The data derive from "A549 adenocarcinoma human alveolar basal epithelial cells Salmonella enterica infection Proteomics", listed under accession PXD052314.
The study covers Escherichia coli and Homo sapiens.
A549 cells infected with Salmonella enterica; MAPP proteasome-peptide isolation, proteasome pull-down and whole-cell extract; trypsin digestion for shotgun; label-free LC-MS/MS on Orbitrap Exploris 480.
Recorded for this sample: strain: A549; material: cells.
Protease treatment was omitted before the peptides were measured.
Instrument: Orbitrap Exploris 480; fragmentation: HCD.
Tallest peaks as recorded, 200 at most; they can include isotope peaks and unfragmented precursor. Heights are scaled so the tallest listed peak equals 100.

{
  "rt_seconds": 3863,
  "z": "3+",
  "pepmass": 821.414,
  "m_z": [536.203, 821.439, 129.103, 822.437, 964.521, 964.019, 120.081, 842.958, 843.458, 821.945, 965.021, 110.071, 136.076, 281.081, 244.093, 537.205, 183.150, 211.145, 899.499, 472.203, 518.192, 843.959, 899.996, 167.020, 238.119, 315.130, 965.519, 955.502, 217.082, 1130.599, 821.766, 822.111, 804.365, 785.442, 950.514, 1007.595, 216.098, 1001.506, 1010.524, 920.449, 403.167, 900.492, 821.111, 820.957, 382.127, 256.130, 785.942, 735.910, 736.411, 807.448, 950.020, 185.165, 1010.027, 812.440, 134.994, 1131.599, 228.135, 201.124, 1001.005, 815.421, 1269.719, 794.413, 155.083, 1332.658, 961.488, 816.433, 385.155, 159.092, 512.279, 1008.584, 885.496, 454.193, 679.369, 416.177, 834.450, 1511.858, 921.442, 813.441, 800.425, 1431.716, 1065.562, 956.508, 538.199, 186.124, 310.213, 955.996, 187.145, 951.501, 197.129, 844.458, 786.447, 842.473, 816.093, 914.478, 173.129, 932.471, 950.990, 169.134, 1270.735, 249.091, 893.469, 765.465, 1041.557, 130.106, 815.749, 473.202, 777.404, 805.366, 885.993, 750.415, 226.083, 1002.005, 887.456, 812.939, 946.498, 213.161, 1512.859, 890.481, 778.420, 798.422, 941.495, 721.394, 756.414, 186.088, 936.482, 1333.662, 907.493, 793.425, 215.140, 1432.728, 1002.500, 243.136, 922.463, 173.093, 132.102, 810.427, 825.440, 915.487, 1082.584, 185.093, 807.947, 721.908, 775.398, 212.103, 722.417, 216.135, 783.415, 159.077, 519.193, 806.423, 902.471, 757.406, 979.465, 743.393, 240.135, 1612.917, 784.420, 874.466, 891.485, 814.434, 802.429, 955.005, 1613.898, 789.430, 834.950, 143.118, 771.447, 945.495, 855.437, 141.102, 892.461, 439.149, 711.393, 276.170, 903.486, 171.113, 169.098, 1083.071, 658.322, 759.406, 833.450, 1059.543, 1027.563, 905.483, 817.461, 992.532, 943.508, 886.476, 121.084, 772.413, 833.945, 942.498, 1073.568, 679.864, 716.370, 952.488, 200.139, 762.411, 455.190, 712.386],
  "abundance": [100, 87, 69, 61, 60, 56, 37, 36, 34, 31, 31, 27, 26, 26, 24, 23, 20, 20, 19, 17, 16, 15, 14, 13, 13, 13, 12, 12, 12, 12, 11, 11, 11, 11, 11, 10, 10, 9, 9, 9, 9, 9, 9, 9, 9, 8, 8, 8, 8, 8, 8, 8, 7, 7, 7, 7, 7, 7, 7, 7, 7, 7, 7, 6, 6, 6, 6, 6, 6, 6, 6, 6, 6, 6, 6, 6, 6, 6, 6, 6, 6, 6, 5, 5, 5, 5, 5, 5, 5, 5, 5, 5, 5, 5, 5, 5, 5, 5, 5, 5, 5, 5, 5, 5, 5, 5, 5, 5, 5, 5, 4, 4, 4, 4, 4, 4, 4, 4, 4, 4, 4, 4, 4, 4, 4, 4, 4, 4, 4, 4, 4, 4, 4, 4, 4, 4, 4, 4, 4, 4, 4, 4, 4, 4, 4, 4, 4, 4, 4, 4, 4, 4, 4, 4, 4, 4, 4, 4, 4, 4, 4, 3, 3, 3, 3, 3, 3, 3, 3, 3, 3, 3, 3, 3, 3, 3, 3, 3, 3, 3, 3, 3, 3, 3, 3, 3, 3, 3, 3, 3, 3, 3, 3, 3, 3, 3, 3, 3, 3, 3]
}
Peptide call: NEATGGKYVPRAILVDLEPGTM(ox)D (0.99)
Mods: oxidation on M22
Formula: C106H172N28O37S
Monoisotopic mass: 2461.2159 Da
Intensity explained: 43%
Bond coverage: 14 of 22
Organism: Homo sapiens
Measured neutral mass: 2461.220 Da
Residues whose order the peaks leave open: N1-E2, G5-K7, Y8-V9, P10-I13, M22-D23
Labelled peaks: 136.076 -> Y immonium; 155.083 -> internal PG; 159.077 -> internal TG; 169.134 -> internal VP-CO; 173.093 -> internal AT; 185.165 -> internal LV-CO; 186.124 -> internal GK; 197.129 -> internal VP; 213.161 -> internal LV; 215.140 -> internal LE-CO; 216.098 -> a2; 217.082 -> y2-CH4SO; 226.083 -> b2-H2O; 238.119 -> internal PGT-H2O; 243.136 -> internal LE; 244.093 -> b2; 249.091 -> internal TM(ox); 256.130 -> internal PGT; 281.081 -> y2; 315.130 -> b3; 382.127 -> y3; 403.167 -> internal PGTM(ox); 416.177 -> b4; 439.149 -> y4; 455.190 -> b5-H2O; 472.203 -> y5-CH4SO; 518.192 -> y5-H2O; 519.193 -> y5-H2O+i; 536.203 -> y5; 537.205 -> y5+i; 658.322 -> b7; 679.369 -> b13^2; 735.910 -> b14^2; 736.411 -> b14^2+i; 785.442 -> b15^2; 785.942 -> b15^2+i; 786.447 -> b15^2+2i; 834.450 -> b16-NH3^2; 834.950 -> b16-NH3^2+i; 842.958 -> b16^2; 843.458 -> b16^2+i; 843.959 -> b16^2+2i; 844.458 -> b16^2+3i; 899.499 -> b17^2; 899.996 -> b17^2+i; 900.492 -> b17^2+2i; 920.449 -> b9; 955.005 -> b18-H2O^2; 955.502 -> b18-NH3^2; 955.996 -> b18-NH3^2+i; 964.019 -> b18^2; 964.521 -> b18^2+i; 965.021 -> b18^2+2i; 965.519 -> b18^2+3i; 1082.584 -> b21-H2O^2; 1083.071 -> b21-NH3^2